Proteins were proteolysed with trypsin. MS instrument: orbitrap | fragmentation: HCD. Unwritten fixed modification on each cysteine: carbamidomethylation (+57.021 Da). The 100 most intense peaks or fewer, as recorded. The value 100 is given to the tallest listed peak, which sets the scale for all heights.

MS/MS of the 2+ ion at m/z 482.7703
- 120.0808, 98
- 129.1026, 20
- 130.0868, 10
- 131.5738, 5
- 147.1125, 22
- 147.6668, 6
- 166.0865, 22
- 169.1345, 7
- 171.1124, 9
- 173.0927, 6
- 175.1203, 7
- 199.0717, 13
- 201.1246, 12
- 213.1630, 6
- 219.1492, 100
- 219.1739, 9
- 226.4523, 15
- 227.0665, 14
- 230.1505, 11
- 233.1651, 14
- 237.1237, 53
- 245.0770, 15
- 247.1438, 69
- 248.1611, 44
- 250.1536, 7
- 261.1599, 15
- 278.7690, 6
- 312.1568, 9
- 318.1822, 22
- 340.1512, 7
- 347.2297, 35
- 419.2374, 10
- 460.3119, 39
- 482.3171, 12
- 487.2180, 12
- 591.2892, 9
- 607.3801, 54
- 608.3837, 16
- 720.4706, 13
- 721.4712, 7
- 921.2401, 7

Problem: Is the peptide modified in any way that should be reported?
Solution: No modification to report.

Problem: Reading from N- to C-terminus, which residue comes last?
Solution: K = lysine.

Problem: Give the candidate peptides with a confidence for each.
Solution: EDIFLVTK (0.99)

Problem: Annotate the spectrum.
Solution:
ion	m/z
y1	147.1125
y2	248.1611
y3	347.2297
y4	460.3119
y5	607.3801
y6	720.4706
b2	245.0770
y1-H2O	129.1026
y1-NH3	130.0868
y2-H2O	230.1505
b2-H2O	227.0665
b3-H2O	340.1512
b4-H2O	487.2180
internal-VT	201.1246
internal-IF-CO	233.1651
internal-IF	261.1599
immonium F	120.0808
y5 M+1	608.3837
y6 M+1	721.4712